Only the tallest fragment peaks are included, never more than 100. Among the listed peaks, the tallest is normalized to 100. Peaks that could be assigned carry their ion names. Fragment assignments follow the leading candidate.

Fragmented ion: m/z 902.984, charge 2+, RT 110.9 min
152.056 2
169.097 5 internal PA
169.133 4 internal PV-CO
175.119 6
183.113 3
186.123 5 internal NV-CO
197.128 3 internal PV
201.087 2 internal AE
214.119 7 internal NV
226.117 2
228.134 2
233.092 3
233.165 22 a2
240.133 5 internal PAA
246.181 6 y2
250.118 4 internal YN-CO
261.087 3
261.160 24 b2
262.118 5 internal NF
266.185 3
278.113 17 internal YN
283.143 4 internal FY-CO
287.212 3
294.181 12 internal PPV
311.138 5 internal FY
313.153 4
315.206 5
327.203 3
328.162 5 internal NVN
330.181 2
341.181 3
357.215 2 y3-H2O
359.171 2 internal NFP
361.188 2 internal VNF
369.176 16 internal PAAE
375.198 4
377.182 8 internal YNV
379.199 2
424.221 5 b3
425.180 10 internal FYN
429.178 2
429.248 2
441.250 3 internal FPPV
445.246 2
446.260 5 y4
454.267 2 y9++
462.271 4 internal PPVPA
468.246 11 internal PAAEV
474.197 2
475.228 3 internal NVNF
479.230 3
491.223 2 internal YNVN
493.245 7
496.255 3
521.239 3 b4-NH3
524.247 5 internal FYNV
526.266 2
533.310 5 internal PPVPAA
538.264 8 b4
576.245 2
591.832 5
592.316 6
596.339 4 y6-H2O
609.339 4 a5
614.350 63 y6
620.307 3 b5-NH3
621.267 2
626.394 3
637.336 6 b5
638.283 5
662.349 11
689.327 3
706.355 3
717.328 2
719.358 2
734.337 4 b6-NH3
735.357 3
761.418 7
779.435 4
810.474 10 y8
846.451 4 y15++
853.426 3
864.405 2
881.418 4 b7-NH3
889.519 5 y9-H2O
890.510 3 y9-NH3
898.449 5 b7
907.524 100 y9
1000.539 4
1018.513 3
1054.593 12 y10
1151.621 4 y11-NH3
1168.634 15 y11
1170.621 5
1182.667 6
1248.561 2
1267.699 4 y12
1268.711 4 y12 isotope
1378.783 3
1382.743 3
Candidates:
1. LFYNVNFPPVPAAEVK - very high
Modifications: none; Chemical formula: C88H129N19O22; Calculated mass: 1803.9560 Da; Matched intensity: 75%; Bonds covered: 11 of 15; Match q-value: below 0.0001; Protein's organism: Ruegeria pomeroyi; Order not shown by the fragments: P9-V10, P11-A12, A13-E14, V15-K16

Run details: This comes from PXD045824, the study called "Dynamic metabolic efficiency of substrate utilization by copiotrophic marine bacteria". The study covers Alteromonas macleodii and Ruegeria pomeroyi DSS-3. Experimental condition: strain: DSS-3; material: cells; medium: glucose + acetate. Protease for the digest: trypsin. The mass spectrometer was Orbitrap Fusion.